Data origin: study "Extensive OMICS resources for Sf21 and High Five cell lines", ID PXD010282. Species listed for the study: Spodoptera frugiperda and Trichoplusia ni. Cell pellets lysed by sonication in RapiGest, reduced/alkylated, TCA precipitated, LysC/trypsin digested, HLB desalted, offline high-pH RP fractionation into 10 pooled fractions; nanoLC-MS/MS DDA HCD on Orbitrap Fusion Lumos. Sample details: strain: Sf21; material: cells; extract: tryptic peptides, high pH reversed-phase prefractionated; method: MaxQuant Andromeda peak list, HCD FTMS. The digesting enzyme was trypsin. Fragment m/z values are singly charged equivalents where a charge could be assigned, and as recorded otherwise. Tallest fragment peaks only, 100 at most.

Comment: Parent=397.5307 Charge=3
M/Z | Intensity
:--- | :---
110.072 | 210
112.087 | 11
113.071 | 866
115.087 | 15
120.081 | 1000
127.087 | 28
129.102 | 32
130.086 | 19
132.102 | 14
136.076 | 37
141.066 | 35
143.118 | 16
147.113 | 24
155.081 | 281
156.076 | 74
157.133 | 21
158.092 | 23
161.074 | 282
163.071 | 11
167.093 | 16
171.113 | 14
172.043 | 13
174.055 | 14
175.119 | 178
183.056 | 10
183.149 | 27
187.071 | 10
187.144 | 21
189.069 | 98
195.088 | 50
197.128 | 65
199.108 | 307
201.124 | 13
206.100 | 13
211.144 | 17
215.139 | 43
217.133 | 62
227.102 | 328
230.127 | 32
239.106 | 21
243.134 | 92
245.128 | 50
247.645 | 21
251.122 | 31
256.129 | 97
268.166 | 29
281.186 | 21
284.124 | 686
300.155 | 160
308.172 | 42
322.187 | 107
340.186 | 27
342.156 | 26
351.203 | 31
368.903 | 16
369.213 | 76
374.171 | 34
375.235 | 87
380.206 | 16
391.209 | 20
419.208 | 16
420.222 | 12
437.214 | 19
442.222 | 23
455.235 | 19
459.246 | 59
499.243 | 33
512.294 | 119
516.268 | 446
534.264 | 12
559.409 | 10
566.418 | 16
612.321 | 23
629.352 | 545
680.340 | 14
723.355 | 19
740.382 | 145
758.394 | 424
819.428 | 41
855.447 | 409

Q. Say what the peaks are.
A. 175.119 = y1+ +R | 322.187 = y2+ +F | 459.246 = y3+ +H | 230.127 = y3++ | 516.268 = y4+ +G | 629.352 = y5+ +I | 758.394 = y6+ +E | 855.447 = y7+ +P | 189.069 = b2+ +GM | 158.092 = y1-NH3+ | 442.222 = y3-NH3+ | 499.243 = y4-NH3+ | 612.321 = y5-NH3+ | 740.382 = y6-H2O+ | 161.074 = a2+ | 143.118 = internal IG-CO | 167.093 = internal GH-CO | 171.113 = internal IG | 195.088 = internal GH | 199.108 = internal PE-CO | 215.139 = internal EI-CO | 217.133 = internal FP-CO | 227.102 = internal PE | 243.134 = internal EI | 245.128 = internal FP | 300.155 = internal EIG | 308.172 = internal IGH | 340.186 = internal PEI | 342.156 = internal GHF | 374.171 = internal FPE | 437.214 = internal EIGH | 534.264 = internal PEIGH | 110.072 = immonium H | 112.087 = immonium R-NH3 | 120.081 = immonium F

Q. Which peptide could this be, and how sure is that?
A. GMFPEIGHFR - 0.99

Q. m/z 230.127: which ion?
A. m/z 230.127 corresponds to y3++, i.e. the last 3 residues (HFR), charge 2+.

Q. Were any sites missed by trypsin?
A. None were missed.

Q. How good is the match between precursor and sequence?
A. Compared with the calculated m/z (397.5307), the error amounts to 0.0 ppm.